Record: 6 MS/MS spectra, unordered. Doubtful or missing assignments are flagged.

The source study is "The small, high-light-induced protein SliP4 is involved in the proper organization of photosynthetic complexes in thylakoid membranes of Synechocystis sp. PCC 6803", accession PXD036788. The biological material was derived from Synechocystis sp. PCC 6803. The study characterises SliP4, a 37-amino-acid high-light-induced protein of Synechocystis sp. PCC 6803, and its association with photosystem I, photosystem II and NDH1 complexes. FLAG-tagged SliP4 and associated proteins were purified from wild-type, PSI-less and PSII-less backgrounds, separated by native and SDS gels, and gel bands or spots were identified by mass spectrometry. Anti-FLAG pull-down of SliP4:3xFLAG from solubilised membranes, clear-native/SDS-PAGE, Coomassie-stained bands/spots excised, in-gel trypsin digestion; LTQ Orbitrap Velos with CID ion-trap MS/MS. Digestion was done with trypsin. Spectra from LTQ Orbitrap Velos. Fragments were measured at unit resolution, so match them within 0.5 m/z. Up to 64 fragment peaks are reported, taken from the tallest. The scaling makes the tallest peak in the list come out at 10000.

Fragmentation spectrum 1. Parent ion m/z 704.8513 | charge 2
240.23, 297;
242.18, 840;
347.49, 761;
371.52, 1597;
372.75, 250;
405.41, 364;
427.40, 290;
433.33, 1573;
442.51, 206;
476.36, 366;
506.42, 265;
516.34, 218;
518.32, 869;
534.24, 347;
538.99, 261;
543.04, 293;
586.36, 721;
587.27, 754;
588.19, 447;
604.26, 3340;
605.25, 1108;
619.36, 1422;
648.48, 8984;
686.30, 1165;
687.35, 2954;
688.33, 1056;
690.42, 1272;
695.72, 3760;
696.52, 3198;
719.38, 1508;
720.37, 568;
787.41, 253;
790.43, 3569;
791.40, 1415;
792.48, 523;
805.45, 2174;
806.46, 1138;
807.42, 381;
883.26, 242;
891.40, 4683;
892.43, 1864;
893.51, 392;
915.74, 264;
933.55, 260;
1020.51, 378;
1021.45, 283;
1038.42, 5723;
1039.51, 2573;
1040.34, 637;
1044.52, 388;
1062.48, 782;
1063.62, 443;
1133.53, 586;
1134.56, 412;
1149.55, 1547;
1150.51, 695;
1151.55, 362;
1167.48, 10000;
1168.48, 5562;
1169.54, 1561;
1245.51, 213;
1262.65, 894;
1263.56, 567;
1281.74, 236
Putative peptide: IKEFTADQEAEK
Confidence: very strong, 99%
Other contenders: nothing close
PTMs: none | Intensity explained: 77% | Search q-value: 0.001
Fragment assignments:
240.23, 297 = ?;
242.18, 840 = b2;
347.49, 761 = ?;
371.52, 1597 = ?;
372.75, 250 = ?;
405.41, 364 = ?;
427.40, 290 = ?;
433.33, 1573 = ?;
442.51, 206 = ?;
476.36, 366 = y4;
506.42, 265 = ?;
516.34, 218 = ?;
518.32, 869 = b4;
534.24, 347 = ?;
538.99, 261 = ?;
543.04, 293 = ?;
586.36, 721 = y5-H2O;
587.27, 754 = y5-NH3;
588.19, 447 = ?;
604.26, 3340 = y5;
605.25, 1108 = y5 iso1;
619.36, 1422 = b5;
648.48, 8984 = y11++;
686.30, 1165 = ?;
687.35, 2954 = ?;
688.33, 1056 = ?;
690.42, 1272 = b6;
695.72, 3760 = precursor-H2O++;
696.52, 3198 = ?;
719.38, 1508 = y6;
720.37, 568 = y6 iso1;
787.41, 253 = b7-H2O;
790.43, 3569 = y7;
791.40, 1415 = y7 iso1;
792.48, 523 = ?;
805.45, 2174 = b7;
806.46, 1138 = b7 iso1;
807.42, 381 = ?;
883.26, 242 = ?;
891.40, 4683 = y8;
892.43, 1864 = y8 iso1;
893.51, 392 = ?;
915.74, 264 = ?;
933.55, 260 = b8;
1020.51, 378 = y9-H2O;
1021.45, 283 = ?;
1038.42, 5723 = y9;
1039.51, 2573 = y9 iso1;
1040.34, 637 = ?;
1044.52, 388 = b9-H2O;
1062.48, 782 = b9;
1063.62, 443 = b9 iso1;
1133.53, 586 = b10;
1134.56, 412 = b10 iso1;
1149.55, 1547 = y10-H2O;
1150.51, 695 = ?;
1151.55, 362 = ?;
1167.48, 10000 = y10;
1168.48, 5562 = y10 iso1;
1169.54, 1561 = ?;
1245.51, 213 = b11-NH3;
1262.65, 894 = b11;
1263.56, 567 = b11 iso1;
1281.74, 236 = ?

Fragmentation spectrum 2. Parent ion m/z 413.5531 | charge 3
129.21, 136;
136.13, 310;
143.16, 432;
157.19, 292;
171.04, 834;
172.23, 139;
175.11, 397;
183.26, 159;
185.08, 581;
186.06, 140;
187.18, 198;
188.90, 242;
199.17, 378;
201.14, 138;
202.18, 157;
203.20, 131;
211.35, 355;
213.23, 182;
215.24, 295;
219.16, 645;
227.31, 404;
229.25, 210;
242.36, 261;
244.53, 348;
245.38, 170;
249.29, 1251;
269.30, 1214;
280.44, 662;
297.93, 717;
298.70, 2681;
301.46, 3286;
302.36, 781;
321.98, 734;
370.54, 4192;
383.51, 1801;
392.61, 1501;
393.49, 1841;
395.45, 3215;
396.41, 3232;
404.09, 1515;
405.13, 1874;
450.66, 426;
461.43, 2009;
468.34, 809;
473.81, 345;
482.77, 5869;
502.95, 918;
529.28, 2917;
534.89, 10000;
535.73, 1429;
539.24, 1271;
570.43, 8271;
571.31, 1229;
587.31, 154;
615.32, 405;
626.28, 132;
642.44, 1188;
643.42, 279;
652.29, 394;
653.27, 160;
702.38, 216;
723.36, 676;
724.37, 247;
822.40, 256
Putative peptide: VAM[+15.9949]VVADDKFK
Confidence: very strong, 99%
Other contenders: nothing close
PTMs: oxidation on M3 | Intensity explained: 33% | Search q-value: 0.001
Fragment assignments:
129.21, 136 = ?;
136.13, 310 = ?;
143.16, 432 = a2;
157.19, 292 = ?;
171.04, 834 = b2;
172.23, 139 = ?;
175.11, 397 = ?;
183.26, 159 = ?;
185.08, 581 = ?;
186.06, 140 = ?;
187.18, 198 = ?;
188.90, 242 = ?;
199.17, 378 = ?;
201.14, 138 = ?;
202.18, 157 = ?;
203.20, 131 = ?;
211.35, 355 = ?;
213.23, 182 = ?;
215.24, 295 = ?;
219.16, 645 = ?;
227.31, 404 = ?;
229.25, 210 = ?;
242.36, 261 = ?;
244.53, 348 = ?;
245.38, 170 = ?;
249.29, 1251 = ?;
269.30, 1214 = ?;
280.44, 662 = ?;
297.93, 717 = ?;
298.70, 2681 = ?;
301.46, 3286 = ?;
302.36, 781 = ?;
321.98, 734 = ?;
370.54, 4192 = ?;
383.51, 1801 = ?;
392.61, 1501 = ?;
393.49, 1841 = ?;
395.45, 3215 = ?;
396.41, 3232 = ?;
404.09, 1515 = ?;
405.13, 1874 = y3-NH3;
450.66, 426 = ?;
461.43, 2009 = y8++;
468.34, 809 = ?;
473.81, 345 = ?;
482.77, 5869 = ?;
502.95, 918 = ?;
529.28, 2917 = ?;
534.89, 10000 = y9++;
535.73, 1429 = ?;
539.24, 1271 = ?;
570.43, 8271 = y10++;
571.31, 1229 = ?;
587.31, 154 = b6;
615.32, 405 = ?;
626.28, 132 = ?;
642.44, 1188 = ?;
643.42, 279 = ?;
652.29, 394 = y5;
653.27, 160 = y5 iso1;
702.38, 216 = b7;
723.36, 676 = y6;
724.37, 247 = y6 iso1;
822.40, 256 = y7

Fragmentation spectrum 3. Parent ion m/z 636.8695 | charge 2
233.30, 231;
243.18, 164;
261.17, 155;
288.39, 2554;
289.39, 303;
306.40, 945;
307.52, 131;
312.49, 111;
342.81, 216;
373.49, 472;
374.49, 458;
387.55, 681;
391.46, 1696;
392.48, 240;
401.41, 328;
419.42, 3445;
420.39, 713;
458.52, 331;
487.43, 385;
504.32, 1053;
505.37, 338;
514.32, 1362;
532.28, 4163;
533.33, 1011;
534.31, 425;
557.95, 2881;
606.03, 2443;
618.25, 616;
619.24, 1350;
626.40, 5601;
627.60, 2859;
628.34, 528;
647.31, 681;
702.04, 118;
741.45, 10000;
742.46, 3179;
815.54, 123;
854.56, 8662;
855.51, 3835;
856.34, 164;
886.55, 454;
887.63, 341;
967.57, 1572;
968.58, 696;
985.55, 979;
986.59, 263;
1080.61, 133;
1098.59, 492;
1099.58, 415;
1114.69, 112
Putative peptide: TATLAAPSKTRR
Confidence: weak, 45%
Other contenders: ERVENLIAKIS at M+1, very weak, 5%
Another sequence also explains some of the peaks.
Fragment assignments (top candidate):
233.30, 231 = ?;
243.18, 164 = ?;
261.17, 155 = ?;
288.39, 2554 = ?;
289.39, 303 = ?;
306.40, 945 = ?;
307.52, 131 = ?;
312.49, 111 = ?;
342.81, 216 = ?;
373.49, 472 = ?;
374.49, 458 = ?;
387.55, 681 = ?;
391.46, 1696 = ?;
392.48, 240 = ?;
401.41, 328 = ?;
419.42, 3445 = ?;
420.39, 713 = ?;
458.52, 331 = b5;
487.43, 385 = ?;
504.32, 1053 = ?;
505.37, 338 = ?;
514.32, 1362 = ?;
532.28, 4163 = ?;
533.33, 1011 = ?;
534.31, 425 = ?;
557.95, 2881 = ?;
606.03, 2443 = ?;
618.25, 616 = ?;
619.24, 1350 = ?;
626.40, 5601 = b7;
627.60, 2859 = b7 iso1;
628.34, 528 = ?;
647.31, 681 = y5;
702.04, 118 = ?;
741.45, 10000 = ?;
742.46, 3179 = ?;
815.54, 123 = ?;
854.56, 8662 = ?;
855.51, 3835 = ?;
856.34, 164 = ?;
886.55, 454 = y8;
887.63, 341 = ?;
967.57, 1572 = ?;
968.58, 696 = ?;
985.55, 979 = ?;
986.59, 263 = ?;
1080.61, 133 = b11-H2O;
1098.59, 492 = b11;
1099.58, 415 = b11 iso1;
1114.69, 112 = ?

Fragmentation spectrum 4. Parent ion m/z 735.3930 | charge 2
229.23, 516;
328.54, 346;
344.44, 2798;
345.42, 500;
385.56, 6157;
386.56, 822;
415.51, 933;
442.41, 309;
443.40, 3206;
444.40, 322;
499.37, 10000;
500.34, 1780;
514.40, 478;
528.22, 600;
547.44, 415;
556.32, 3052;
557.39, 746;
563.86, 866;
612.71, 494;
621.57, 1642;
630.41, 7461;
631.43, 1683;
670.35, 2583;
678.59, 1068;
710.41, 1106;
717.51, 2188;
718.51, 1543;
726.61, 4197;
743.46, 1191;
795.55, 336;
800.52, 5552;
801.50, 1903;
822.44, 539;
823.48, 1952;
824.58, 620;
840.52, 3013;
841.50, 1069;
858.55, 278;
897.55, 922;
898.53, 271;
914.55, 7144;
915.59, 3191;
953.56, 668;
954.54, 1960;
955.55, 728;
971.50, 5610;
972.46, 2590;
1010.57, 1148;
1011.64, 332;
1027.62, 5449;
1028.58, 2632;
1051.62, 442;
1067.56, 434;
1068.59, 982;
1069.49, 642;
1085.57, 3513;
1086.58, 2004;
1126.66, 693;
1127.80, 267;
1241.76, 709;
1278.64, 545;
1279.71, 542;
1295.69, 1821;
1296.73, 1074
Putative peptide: DLDVLNGLMNPIR
Confidence: very strong, 99%
Other contenders: nothing close
PTMs: none | Intensity explained: 85% | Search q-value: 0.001
Fragment assignments:
229.23, 516 = b2;
328.54, 346 = ?;
344.44, 2798 = ?;
345.42, 500 = ?;
385.56, 6157 = ?;
386.56, 822 = ?;
415.51, 933 = ?;
442.41, 309 = ?;
443.40, 3206 = b4;
444.40, 322 = b4 iso1;
499.37, 10000 = y4;
500.34, 1780 = y4 iso1;
514.40, 478 = y9++;
528.22, 600 = a5;
547.44, 415 = ?;
556.32, 3052 = b5;
557.39, 746 = b5 iso1;
563.86, 866 = y10++;
612.71, 494 = ?;
621.57, 1642 = y11++;
630.41, 7461 = y5;
631.43, 1683 = y5 iso1;
670.35, 2583 = b6;
678.59, 1068 = ?;
710.41, 1106 = b7-NH3;
717.51, 2188 = ?;
718.51, 1543 = ?;
726.61, 4197 = precursor-H2O++;
743.46, 1191 = y6;
795.55, 336 = ?;
800.52, 5552 = y7;
801.50, 1903 = y7 iso1;
822.44, 539 = b8-H2O;
823.48, 1952 = b8-NH3;
824.58, 620 = b8-NH3 iso1;
840.52, 3013 = b8;
841.50, 1069 = b8 iso1;
858.55, 278 = ?;
897.55, 922 = y8-NH3;
898.53, 271 = y8-NH3 iso1;
914.55, 7144 = y8;
915.59, 3191 = y8 iso1;
953.56, 668 = b9-H2O;
954.54, 1960 = b9-NH3;
955.55, 728 = b9-NH3 iso1;
971.50, 5610 = b9;
972.46, 2590 = b9 iso1;
1010.57, 1148 = y9-NH3;
1011.64, 332 = y9-NH3 iso1;
1027.62, 5449 = y9;
1028.58, 2632 = y9 iso1;
1051.62, 442 = ?;
1067.56, 434 = b10-H2O;
1068.59, 982 = b10-NH3;
1069.49, 642 = b10-NH3 iso1;
1085.57, 3513 = b10;
1086.58, 2004 = b10 iso1;
1126.66, 693 = y10;
1127.80, 267 = y10 iso1;
1241.76, 709 = y11;
1278.64, 545 = b12-NH3;
1279.71, 542 = b12-NH3 iso1;
1295.69, 1821 = b12;
1296.73, 1074 = b12 iso1

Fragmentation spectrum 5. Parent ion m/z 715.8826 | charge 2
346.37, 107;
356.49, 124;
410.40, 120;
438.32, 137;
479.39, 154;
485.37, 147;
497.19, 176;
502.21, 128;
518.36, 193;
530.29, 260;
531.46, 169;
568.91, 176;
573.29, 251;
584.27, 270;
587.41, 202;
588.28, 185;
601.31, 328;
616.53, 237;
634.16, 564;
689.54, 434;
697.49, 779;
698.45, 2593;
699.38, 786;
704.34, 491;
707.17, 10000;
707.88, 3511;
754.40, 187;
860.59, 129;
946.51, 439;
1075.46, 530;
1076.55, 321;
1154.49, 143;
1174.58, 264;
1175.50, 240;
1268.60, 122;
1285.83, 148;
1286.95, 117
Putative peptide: QKVESQASNQALK
Confidence: strong, 90%
Other contenders: nothing close
PTMs: none | Intensity explained: 48% | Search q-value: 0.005
Fragment assignments:
346.37, 107 = ?;
356.49, 124 = ?;
410.40, 120 = ?;
438.32, 137 = ?;
479.39, 154 = ?;
485.37, 147 = ?;
497.19, 176 = ?;
502.21, 128 = ?;
518.36, 193 = ?;
530.29, 260 = ?;
531.46, 169 = ?;
568.91, 176 = ?;
573.29, 251 = y5;
584.27, 270 = ?;
587.41, 202 = ?;
588.28, 185 = ?;
601.31, 328 = ?;
616.53, 237 = ?;
634.16, 564 = ?;
689.54, 434 = ?;
697.49, 779 = ?;
698.45, 2593 = ?;
699.38, 786 = ?;
704.34, 491 = ?;
707.17, 10000 = precursor-H2O++;
707.88, 3511 = ?;
754.40, 187 = ?;
860.59, 129 = ?;
946.51, 439 = y9;
1075.46, 530 = y10;
1076.55, 321 = y10 iso1;
1154.49, 143 = ?;
1174.58, 264 = y11;
1175.50, 240 = y11 iso1;
1268.60, 122 = ?;
1285.83, 148 = ?;
1286.95, 117 = ?

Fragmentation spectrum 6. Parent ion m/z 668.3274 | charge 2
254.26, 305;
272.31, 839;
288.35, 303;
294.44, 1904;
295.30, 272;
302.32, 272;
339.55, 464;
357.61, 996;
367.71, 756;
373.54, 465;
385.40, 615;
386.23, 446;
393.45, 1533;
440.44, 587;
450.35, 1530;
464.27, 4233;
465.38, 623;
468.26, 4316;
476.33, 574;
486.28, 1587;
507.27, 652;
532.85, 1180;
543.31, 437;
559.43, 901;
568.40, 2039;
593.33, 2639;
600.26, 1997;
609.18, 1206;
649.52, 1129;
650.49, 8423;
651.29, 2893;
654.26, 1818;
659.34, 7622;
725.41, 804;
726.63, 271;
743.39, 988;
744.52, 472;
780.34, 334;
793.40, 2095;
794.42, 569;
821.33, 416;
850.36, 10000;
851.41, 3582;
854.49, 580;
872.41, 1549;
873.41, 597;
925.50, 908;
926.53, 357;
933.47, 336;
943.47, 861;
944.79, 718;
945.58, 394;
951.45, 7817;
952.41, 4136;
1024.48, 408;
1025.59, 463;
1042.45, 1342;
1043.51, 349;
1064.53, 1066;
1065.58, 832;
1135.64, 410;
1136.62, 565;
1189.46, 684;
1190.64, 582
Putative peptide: EAALTGEAEAVM[+15.9949]K
Confidence: very strong, 99%
Other contenders: nothing close
PTMs: oxidation on M12 | Intensity explained: 70% | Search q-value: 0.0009
Fragment assignments:
254.26, 305 = b3-H2O;
272.31, 839 = ?;
288.35, 303 = ?;
294.44, 1904 = ?;
295.30, 272 = ?;
302.32, 272 = ?;
339.55, 464 = ?;
357.61, 996 = ?;
367.71, 756 = ?;
373.54, 465 = ?;
385.40, 615 = ?;
386.23, 446 = ?;
393.45, 1533 = ?;
440.44, 587 = ?;
450.35, 1530 = ?;
464.27, 4233 = y4;
465.38, 623 = y4 iso1;
468.26, 4316 = b5-H2O;
476.33, 574 = y9++;
486.28, 1587 = b5;
507.27, 652 = ?;
532.85, 1180 = y10++;
543.31, 437 = b6;
559.43, 901 = y11-H2O++;
568.40, 2039 = y11++;
593.33, 2639 = y5;
600.26, 1997 = ?;
609.18, 1206 = ?;
649.52, 1129 = ?;
650.49, 8423 = ?;
651.29, 2893 = ?;
654.26, 1818 = b7-H2O;
659.34, 7622 = precursor-H2O++;
725.41, 804 = b8-H2O;
726.63, 271 = ?;
743.39, 988 = b8;
744.52, 472 = b8 iso1;
780.34, 334 = ?;
793.40, 2095 = y7;
794.42, 569 = y7 iso1;
821.33, 416 = ?;
850.36, 10000 = y8;
851.41, 3582 = y8 iso1;
854.49, 580 = b9-H2O;
872.41, 1549 = b9;
873.41, 597 = b9 iso1;
925.50, 908 = b10-H2O;
926.53, 357 = b10-H2O iso1;
933.47, 336 = y9-H2O;
943.47, 861 = b10;
944.79, 718 = ?;
945.58, 394 = ?;
951.45, 7817 = y9;
952.41, 4136 = y9 iso1;
1024.48, 408 = b11-H2O;
1025.59, 463 = ?;
1042.45, 1342 = b11;
1043.51, 349 = b11 iso1;
1064.53, 1066 = y10;
1065.58, 832 = y10 iso1;
1135.64, 410 = y11;
1136.62, 565 = ?;
1189.46, 684 = b12;
1190.64, 582 = b12 iso1